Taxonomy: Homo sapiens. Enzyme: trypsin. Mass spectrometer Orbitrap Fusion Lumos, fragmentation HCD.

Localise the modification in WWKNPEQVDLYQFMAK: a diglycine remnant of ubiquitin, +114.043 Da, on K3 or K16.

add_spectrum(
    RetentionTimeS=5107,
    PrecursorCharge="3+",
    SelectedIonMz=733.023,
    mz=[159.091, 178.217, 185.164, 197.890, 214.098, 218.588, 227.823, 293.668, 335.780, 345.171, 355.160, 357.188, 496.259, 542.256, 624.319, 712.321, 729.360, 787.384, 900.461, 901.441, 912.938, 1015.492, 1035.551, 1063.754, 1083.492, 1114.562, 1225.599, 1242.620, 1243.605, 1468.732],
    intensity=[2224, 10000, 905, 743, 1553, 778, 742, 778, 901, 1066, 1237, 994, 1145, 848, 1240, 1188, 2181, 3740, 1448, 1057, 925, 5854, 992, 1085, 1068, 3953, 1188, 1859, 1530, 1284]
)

Ion(s) y6 at 787.384, y8 at 1015.492 and y9 at 1114.562: match for K3, no match for K16. Site = K3; peptide = WWK(+114.04)NPEQVDLYQFMAK.

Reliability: 0.99
Peak labels: 1015.492 [y8] | 1114.562 [y9] | 787.384 [y6] | 159.091 [W immonium] | 729.360 [b4] | 1242.620 [y10] | 900.461 [y7] | 1468.732 [y12] | 624.319 [y5] | 355.160 [b2-H2O] | 712.321 [b4-NH3] | 1225.599 [y10-NH3] | 496.259 [y4] | 1083.492 [b7] | 345.171 [a2] | 357.188 [int K(+114.04)N] | 912.938 [y14++] | 542.256 [b7++]